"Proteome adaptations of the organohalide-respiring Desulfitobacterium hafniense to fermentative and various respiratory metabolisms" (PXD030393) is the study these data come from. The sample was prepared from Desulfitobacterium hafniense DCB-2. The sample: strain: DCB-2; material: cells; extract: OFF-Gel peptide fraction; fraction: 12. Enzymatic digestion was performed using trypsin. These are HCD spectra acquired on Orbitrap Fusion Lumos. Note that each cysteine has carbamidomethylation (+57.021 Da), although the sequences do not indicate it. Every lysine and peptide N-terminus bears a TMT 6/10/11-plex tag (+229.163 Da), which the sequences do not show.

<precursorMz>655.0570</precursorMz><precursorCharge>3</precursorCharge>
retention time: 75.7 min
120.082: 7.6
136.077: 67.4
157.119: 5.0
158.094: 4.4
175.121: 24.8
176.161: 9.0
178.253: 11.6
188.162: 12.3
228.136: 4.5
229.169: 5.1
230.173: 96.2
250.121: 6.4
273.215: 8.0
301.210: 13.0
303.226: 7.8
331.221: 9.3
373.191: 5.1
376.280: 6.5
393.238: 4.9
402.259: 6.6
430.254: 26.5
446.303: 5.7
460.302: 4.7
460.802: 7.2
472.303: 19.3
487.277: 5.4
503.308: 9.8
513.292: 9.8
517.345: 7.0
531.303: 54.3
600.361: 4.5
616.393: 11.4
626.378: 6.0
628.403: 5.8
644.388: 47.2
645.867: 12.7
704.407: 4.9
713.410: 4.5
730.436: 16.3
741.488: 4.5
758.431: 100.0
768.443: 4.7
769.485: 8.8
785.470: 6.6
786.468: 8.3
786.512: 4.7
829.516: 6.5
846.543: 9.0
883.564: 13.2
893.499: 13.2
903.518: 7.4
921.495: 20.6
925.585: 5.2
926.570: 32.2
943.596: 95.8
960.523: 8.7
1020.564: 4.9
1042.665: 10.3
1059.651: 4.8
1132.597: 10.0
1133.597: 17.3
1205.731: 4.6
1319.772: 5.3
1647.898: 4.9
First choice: AETLNYVPGSGKIR
Confidence: confident
Alternative assignments: none
Calculated mass: 1962.1304 Da
Error: +9.5 ppm
Bond coverage: 9 of 13
Protein: 3-chloro-4-hydroxyphenylacetate reductive dehalogenase (cprA, P81594)
Residues: 43-56
Observed mass: 1962.149 Da
Specificity: one end was not made by the enzyme
Stretches of unproven order: G9-I13
Peaks accounted for:
b5 758.43
cleaved tag 230.17
y7 943.60
imm. Y 136.08
b3 531.30
b4 644.39
y7-NH3 926.57
b2 430.25
y1 175.12
b6 921.50
y7++ 472.30
a5 730.44
a6 893.50
b1 301.21
a4 616.39
y8 1042.67
b3-H2O 513.29
a3 503.31
y6 846.54
int PGSGKI 769.49
a1 273.22
a2 402.26
y6-NH3 829.52
b4-H2O 626.38
y10 1319.77
y7-H2O 925.59
b7 1020.56
y9 1205.73
int LN 228.14
y1-NH3 158.09